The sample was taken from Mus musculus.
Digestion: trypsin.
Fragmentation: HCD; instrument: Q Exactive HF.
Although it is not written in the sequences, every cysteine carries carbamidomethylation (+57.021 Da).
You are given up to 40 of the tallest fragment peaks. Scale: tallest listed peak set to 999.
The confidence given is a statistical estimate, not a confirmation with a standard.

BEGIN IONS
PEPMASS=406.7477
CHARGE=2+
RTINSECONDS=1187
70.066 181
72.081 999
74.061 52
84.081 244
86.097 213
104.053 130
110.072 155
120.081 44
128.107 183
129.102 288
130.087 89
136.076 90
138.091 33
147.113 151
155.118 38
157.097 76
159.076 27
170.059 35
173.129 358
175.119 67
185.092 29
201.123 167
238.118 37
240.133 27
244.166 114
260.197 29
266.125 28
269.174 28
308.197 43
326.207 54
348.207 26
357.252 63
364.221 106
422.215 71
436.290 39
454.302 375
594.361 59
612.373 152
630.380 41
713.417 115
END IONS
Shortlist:
- VTGTPPIK [almost certain, 99%]
PTMs: none
Chemical formula: C37H65N9O11
Calculated monoisotopic mass: 811.4804 Da
Intensity explained: 74%
Bond coverage: 6 of 7
Ions assigned:
| m/z | ion |
|---|---|
| 72.081 | immonium V |
| 454.302 | y(4) |
| 173.129 | a(2) |
| 129.102 | y(1)-H2O |
| 84.081 | immonium K-NH3 |
| 86.097 | immonium L/I |
| 70.066 | immonium P |
| 201.123 | b(2) |
| 612.373 | y(6) |
| 147.113 | y(1) |
| 713.417 | y(7) |
| 130.087 | y(1)-NH3 |
| 357.252 | y(3) |
| 594.361 | y(6)-H2O |
| 74.061 | immonium T |
| 308.197 | int PPI |
| 436.290 | y(4)-H2O |
| 260.197 | y(2) |
| 269.174 | y(5)-H2O^2 |
| 159.076 | int TG |
| 240.133 | b(3)-H2O |
| 348.207 | y(7)-H2O^2 |